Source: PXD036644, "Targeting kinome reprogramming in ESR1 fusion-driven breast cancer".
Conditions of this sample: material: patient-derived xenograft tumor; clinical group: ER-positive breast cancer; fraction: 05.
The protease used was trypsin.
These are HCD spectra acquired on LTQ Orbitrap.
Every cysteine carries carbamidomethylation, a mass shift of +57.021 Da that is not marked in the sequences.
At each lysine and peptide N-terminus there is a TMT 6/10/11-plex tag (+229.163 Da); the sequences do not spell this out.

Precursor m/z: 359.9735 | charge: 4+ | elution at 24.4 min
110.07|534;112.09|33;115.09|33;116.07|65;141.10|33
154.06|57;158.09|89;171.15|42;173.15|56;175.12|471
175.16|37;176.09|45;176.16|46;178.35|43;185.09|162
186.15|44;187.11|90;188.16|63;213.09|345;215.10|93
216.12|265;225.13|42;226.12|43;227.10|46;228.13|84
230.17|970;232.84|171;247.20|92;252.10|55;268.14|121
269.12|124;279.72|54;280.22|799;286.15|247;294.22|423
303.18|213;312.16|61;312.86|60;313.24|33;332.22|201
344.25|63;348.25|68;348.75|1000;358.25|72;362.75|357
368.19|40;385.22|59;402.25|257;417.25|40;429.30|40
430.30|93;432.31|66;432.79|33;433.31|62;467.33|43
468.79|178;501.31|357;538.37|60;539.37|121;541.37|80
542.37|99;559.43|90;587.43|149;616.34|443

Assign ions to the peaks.
whole tag (230.17), immonium H (110.07), y(1) (175.12), y(5) (616.34), b(1)(2+) (294.22), b(2)(2+) (362.75), y(4) (501.31), y(3) (402.25), y(2)-NH3 (286.15), y(2) (303.18), b(4)(2+) (468.79), b(1) (587.43), a(1) (559.43), y(1)-NH3 (158.09), internal PDV (312.16), b(4)(3+) (312.86), y(3)-NH3 (385.22), immonium R-NH3 (112.09)

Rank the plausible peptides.
KHPDVVQR
Posterior probability: 0.99

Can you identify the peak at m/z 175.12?
The peak at m/z 175.12 belongs to y(1), i.e. the last residue (R), charge 1+.

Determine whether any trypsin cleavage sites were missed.
Yes, 1; the enzyme did not cut after K1.

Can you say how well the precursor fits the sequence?
The theoretical m/z is 359.9739, which gives an error of -1.1 ppm.